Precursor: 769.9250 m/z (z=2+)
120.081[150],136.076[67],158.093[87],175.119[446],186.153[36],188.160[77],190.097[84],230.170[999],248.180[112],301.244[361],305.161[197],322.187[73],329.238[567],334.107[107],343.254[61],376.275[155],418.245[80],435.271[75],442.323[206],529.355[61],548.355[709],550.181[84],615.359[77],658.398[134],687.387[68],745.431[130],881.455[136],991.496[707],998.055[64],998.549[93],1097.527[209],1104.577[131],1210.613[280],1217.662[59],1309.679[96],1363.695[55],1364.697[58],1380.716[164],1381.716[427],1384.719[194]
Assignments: [(175.119, "y1 +R"), (322.187, "y2 +F"), (435.271, "y3 +L"), (548.355, "y4 +I"), (881.455, "y7 +SMD"), (1097.527, "y9 +SE"), (1210.613, "y10 +I"), (329.238, "b1 +[+229.1629]-V"), (442.323, "b2 +I"), (529.355, "b3 +S"), (658.398, "b4 +E"), (745.431, "b5 +S"), (991.496, "b7 +MD"), (1104.577, "b8 +I"), (1217.662, "b9 +L"), (158.093, "y1-NH3"), (305.161, "y2-NH3"), (418.245, "y3-NH3"), (301.244, "a1"), (334.107, "internal SMD"), (120.081, "imm F"), (230.170, "intact tag")]
First choice: [+229.1629]-VISESMDILFR (confidence 99%)
Modified residues: a TMT 6/10/11-plex tag on the N-terminus
Molecular formula: C66[13C]4H116N15[15N]O20S
Matched intensity: 75%
Cleavages seen: 9 of 10
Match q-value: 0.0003
Order not fixed by the main ion series: M6-D7

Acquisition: Sample origin: Homo sapiens. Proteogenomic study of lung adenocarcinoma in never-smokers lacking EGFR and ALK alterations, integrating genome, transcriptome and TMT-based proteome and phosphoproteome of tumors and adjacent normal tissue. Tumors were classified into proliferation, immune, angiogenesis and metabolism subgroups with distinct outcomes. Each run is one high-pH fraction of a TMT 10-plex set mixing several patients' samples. Sample conditions: material: lung tissue; clinical group: never-smoker lung adenocarcinoma without EGFR or ALK alteration; extract: tryptic peptides, high-pH reversed-phase fraction, global proteome; fraction: 11. Cleavage enzyme: trypsin. For these measurements the instrument was Q Exactive and fragmentation was done by HCD.